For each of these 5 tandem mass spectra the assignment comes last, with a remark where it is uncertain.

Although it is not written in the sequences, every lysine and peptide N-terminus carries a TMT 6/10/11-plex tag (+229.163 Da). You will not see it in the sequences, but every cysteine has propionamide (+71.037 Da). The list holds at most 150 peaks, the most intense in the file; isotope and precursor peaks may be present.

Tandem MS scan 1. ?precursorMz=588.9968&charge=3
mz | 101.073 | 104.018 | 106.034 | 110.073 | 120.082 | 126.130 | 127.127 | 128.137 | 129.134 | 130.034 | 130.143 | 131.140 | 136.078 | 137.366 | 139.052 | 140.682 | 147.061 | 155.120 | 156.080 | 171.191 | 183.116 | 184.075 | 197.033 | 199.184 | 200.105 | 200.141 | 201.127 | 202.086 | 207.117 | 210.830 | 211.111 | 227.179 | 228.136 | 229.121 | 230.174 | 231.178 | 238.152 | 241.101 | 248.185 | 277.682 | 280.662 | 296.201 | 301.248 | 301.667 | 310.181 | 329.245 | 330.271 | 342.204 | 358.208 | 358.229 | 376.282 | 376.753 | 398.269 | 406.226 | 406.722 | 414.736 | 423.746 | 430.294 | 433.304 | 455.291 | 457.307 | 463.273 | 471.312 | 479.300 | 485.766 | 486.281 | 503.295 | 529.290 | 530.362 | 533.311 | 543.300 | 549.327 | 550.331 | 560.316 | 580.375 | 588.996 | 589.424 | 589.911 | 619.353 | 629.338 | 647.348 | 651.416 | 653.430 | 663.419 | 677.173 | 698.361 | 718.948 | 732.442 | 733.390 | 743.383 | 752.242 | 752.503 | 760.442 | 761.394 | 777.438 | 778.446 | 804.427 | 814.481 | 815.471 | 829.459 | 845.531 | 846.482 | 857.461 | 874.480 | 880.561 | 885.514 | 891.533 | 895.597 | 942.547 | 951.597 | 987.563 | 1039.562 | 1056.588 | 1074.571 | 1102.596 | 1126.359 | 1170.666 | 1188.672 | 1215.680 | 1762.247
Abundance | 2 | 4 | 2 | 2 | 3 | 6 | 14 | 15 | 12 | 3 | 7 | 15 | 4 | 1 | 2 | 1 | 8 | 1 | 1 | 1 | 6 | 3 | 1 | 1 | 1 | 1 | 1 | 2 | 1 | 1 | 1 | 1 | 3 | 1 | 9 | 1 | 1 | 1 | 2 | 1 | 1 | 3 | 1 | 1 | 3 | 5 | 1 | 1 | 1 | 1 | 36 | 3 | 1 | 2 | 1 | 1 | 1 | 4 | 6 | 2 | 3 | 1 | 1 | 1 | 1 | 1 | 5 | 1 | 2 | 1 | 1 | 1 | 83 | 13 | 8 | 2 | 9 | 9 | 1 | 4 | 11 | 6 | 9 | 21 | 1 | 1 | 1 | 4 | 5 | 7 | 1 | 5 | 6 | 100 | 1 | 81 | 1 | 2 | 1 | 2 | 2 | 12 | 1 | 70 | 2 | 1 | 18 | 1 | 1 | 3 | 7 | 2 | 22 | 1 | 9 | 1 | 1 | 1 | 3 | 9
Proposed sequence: VCGSNLLS[Formyl]ICK
Est. probability: 90%
Next best: none close
Share of listed intensity explained: 75%
Protein's organism: Mus musculus
Labelled peaks: reporter at 126.130, reporter at 127.127, reporter at 128.137, reporter at 129.134, reporter at 130.143, reporter at 131.140, int. SN-H2O at 184.075, int. LL-CO at 199.184, int. NL-CO at 200.141, int. LS[Formyl]-CO at 201.127, int. SN at 202.086, int. LS[Formyl]-H2O at 211.111, int. LL at 227.179, int. NL at 228.136, int. LS[Formyl] at 229.121, tag ion at 230.174, tag ion 13C at 231.178, a1 at 301.248, b1 at 329.245, y1 at 376.282, int. LLS[Formyl]I at 455.291, b2 at 503.295, y2 at 550.331, b3 at 560.316, a4 at 619.353, b4-H2O at 629.338, b4 at 647.348, y3 at 663.419, b5-H2O at 743.383, y4-H2O at 760.442, b5 at 761.394, y4 at 778.446, a6 at 846.482, b6-NH3 at 857.461, b6 at 874.480, y5 at 891.533, b7 at 987.563, b8 at 1102.596, y8-NH3 at 1188.672, b9 at 1215.680

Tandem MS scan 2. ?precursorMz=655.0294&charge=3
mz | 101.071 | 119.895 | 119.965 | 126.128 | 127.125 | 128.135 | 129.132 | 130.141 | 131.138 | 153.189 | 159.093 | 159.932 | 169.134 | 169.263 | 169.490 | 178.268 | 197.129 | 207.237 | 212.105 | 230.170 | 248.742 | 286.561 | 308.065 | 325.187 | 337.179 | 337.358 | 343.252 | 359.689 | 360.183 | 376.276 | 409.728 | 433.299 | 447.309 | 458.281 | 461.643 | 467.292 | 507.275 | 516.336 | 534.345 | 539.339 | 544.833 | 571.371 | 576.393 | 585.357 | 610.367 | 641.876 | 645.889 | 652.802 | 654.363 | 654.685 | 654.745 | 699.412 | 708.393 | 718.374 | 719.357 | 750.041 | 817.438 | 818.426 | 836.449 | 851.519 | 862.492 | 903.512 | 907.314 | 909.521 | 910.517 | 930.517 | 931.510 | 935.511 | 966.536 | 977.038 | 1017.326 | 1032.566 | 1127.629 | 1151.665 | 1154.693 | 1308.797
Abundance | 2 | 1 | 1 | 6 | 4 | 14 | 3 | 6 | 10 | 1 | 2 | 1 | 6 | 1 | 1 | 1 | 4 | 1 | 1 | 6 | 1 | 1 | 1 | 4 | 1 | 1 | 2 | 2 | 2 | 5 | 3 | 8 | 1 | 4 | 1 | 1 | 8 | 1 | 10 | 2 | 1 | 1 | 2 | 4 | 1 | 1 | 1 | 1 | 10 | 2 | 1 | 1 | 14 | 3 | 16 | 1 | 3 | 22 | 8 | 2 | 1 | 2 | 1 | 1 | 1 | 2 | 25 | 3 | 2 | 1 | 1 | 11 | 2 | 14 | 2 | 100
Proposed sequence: YNPN[Deamidated]VLPVQCTGK
Est. probability: 95%
Next best: none close
Share of listed intensity explained: 52%
Protein's organism: Mus musculus
Labelled peaks: imm(Q) at 101.071, reporter at 126.128, reporter at 127.125, reporter at 128.135, reporter at 129.132, reporter at 130.141, reporter at 131.138, int. PV-CO at 169.134, int. PV at 197.129, int. NP at 212.105, tag ion at 230.170, int. PVQ at 325.187, y1 at 376.276, y5-H2O²⁺ at 409.728, y2 at 433.299, b2 at 507.275, y3-H2O at 516.336, y3 at 534.345, y4 at 708.393, b4 at 719.357, b5 at 818.426, y5 at 836.449, a6 at 903.512, b6 at 931.510, y6 at 935.511, y7 at 1032.566, b8 at 1127.629

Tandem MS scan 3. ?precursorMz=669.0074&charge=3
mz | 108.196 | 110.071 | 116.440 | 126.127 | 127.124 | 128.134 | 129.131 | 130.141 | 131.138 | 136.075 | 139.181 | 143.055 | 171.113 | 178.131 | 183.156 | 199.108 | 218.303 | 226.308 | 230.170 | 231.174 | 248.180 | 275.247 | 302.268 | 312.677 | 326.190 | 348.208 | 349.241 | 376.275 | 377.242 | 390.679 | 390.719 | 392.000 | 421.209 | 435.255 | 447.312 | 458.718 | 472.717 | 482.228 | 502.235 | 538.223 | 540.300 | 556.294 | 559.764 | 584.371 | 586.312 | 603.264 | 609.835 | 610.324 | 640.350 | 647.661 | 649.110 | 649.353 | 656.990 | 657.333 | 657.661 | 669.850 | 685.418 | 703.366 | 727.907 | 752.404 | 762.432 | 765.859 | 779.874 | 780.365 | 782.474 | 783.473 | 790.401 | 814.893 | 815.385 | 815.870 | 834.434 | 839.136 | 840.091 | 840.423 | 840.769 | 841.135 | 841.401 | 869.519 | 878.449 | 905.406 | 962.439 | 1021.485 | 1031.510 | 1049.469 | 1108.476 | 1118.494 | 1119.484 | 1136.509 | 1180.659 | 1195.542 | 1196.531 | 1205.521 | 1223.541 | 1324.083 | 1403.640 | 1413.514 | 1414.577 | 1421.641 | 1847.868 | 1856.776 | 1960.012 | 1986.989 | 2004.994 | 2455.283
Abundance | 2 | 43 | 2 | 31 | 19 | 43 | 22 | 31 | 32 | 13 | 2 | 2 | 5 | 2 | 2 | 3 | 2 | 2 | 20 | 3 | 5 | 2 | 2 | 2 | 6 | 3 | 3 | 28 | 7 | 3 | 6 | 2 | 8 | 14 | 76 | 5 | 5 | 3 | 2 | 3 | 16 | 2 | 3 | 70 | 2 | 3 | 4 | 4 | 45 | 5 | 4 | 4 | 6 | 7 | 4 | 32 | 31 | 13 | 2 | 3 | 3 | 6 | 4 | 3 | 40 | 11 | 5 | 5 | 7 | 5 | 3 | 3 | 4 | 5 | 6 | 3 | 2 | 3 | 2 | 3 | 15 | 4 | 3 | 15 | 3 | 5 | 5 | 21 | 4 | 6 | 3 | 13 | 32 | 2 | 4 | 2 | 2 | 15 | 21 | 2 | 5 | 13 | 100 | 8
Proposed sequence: FYYSS[Formyl]GSSSPTHAK
Est. probability: 60%
Next best: FYYSSGSS[Formyl]SPTHAK - 15%; FYYSSGS[Formyl]SSPTHAK - 5%; something else - 20%
Protein's organism: Mus musculus
Labelled peaks (top candidate): imm(H) at 110.071, reporter at 126.127, reporter at 127.124, reporter at 128.134, reporter at 129.131, reporter at 130.141, reporter at 131.138, imm(Y) at 136.075, int. PT-CO at 171.113, int. PT at 199.108, tag ion at 230.170, tag ion 13C at 231.174, a1 at 349.241, y1 at 376.275, b1 at 377.242, y6²⁺ at 435.255, y2 at 447.312, b2 at 540.300, y3 at 584.371, y4 at 685.418, b3 at 703.366, y5 at 782.474, y5 13C at 783.473, b4 at 790.401, y13²⁺ at 814.893, b13²⁺ at 815.385, b6 at 962.439, a7 at 1021.485, b7 at 1049.469, b8-H2O at 1118.494, b8 at 1136.509, a9 at 1195.542, b9-H2O at 1205.521, b9 at 1223.541, b11-H2O at 1403.640, b11 at 1421.641, precursor at 2004.994

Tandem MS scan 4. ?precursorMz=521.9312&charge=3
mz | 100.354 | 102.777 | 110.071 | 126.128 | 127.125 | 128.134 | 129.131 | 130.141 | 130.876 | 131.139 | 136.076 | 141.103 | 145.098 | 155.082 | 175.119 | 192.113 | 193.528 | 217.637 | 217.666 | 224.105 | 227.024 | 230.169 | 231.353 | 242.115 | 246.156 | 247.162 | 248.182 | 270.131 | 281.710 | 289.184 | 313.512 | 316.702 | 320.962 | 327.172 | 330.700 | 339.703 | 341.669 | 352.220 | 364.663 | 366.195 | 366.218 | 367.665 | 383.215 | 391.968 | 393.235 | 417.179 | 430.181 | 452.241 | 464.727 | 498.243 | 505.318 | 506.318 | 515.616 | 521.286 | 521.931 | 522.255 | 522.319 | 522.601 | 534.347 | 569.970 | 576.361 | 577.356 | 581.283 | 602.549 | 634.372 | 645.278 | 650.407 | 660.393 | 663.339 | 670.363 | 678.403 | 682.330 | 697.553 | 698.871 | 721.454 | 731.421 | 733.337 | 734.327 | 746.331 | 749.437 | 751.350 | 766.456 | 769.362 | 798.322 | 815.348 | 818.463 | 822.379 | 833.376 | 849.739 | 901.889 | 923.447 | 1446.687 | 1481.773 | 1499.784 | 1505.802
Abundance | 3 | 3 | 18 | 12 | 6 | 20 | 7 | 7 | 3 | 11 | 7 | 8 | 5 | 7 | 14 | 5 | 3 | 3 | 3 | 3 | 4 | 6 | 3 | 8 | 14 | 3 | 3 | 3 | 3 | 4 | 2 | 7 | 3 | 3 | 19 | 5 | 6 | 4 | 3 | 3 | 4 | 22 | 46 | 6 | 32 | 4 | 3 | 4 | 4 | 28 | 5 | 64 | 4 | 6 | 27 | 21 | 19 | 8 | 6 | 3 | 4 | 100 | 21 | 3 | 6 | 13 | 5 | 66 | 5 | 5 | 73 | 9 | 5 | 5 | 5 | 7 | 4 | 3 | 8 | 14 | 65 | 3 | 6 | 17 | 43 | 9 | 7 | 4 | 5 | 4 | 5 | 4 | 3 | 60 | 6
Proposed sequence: YLATAS[Dehydrated]TM[Oxidation]DHAR
Est. probability: 75%
Next best: YLATAST[Dehydrated]M[Oxidation]DHAR - 10%
Protein's organism: Mus musculus
Labelled peaks (top candidate): imm(H) at 110.071, reporter at 126.128, reporter at 127.125, reporter at 128.134, reporter at 129.131, reporter at 130.141, reporter at 131.139, imm(Y) at 136.076, y1 at 175.119, y3²⁺ at 192.113, int. TAS[Dehydrated]-H2O at 224.105, tag ion at 230.169, int. TAS[Dehydrated] at 242.115, y2 at 246.156, y2 13C at 247.162, y6-H2O²⁺ at 364.663, y3 at 383.215, b1 at 393.235, y4 at 498.243, b2 at 506.318, precursor³⁺ at 521.931, b3 at 577.356, y5-CH4SO at 581.283, y5 at 645.278, a4 at 650.407, b4-H2O at 660.393, b4 at 678.403, y6-CH4SO at 682.330, y6 at 746.331, b5 at 749.437, y7-CH4SO at 751.350, y7-NH3 at 798.322, y7 at 815.348, b6 at 818.463

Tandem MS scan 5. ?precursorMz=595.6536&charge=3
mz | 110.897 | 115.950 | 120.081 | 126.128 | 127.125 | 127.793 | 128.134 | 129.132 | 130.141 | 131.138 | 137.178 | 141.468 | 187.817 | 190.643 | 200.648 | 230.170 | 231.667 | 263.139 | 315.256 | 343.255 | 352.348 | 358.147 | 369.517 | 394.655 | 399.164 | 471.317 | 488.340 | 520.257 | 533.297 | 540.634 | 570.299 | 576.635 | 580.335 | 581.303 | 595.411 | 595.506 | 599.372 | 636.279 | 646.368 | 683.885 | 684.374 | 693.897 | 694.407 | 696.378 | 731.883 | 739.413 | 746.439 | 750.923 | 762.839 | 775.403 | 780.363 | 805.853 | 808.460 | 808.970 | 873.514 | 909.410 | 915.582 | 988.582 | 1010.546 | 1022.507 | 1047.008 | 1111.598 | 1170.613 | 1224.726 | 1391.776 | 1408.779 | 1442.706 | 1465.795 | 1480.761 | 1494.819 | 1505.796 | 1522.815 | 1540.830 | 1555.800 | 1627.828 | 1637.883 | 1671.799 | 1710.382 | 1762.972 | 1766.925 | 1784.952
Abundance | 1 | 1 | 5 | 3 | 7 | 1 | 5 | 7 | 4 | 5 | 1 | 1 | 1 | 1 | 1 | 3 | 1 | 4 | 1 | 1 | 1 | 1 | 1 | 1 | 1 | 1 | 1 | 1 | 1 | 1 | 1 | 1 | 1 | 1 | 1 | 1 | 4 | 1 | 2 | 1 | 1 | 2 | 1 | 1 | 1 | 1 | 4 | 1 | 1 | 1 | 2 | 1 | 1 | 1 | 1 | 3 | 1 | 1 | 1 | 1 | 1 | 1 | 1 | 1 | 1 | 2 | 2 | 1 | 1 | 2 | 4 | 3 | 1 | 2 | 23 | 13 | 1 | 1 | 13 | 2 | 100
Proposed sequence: LAGQFLEELRNPF and a sodium ion in place of a proton (+21.982 Da), position not fixed by the fragments
Est. probability: 90%
Next best: none close
Protein's organism: Mus musculus
Labelled peaks: imm(F) at 120.081, reporter at 126.128, reporter at 127.125, reporter at 128.134, reporter at 129.132, reporter at 130.141, reporter at 131.138, tag ion at 230.170, y2 at 263.139, a1 at 315.256, b1 at 343.255, b3 at 471.317, b4 at 599.372, y5 at 646.368, b10-NH3²⁺ at 696.378, b5 at 746.439, y7-NH3 at 909.410, b7 at 1010.546, b10 at 1408.779, y12 at 1442.706, a11 at 1494.819, b11-NH3 at 1505.796, b11 at 1522.815, precursor at 1784.952

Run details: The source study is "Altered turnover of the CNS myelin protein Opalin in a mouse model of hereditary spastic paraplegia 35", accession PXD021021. Derived from Mus musculus. Protein digestion was performed with trypsin. The mass spectrometer was LTQ Orbitrap Velos. Multiply charged fragments may be listed at their singly charged m/z, since the data were charge-deconvoluted.